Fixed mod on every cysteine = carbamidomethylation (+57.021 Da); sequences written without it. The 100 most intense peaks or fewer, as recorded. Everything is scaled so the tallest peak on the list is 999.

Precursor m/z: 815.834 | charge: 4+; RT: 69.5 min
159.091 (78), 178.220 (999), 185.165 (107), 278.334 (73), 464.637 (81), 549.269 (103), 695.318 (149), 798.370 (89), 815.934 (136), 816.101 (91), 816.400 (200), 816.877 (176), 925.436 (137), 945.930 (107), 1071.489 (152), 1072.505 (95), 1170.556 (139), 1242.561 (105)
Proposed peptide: VLMAQHFDEVWNSEACNK[+114.0429]MCDNCCK (confidence 55%) / VLMAQHFDEVWNSEACNKMCDNCCK[+114.0429] (confidence 5%) / none of these (confidence 40%)
Labelled peaks (top candidate): 1071.489: b9, 1170.556: b10, 925.436: b8-NH3, 185.165: a2, 159.091: imm(W)

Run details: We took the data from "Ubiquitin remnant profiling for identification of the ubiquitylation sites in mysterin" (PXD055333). The material is from Homo sapiens. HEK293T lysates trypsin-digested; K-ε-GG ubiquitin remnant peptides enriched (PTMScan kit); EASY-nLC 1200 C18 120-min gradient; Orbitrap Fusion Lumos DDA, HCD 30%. The sample: strain: HEK293T; material: cells; genotype: mysterin RING finger mutant (H4014N) overexpression; extract: K-ε-GG ubiquitin remnant peptide enrichment. The peptides come from proteins digested with trypsin. The peptide ions were fragmented by HCD; the mass spectrometer was Orbitrap Fusion Lumos.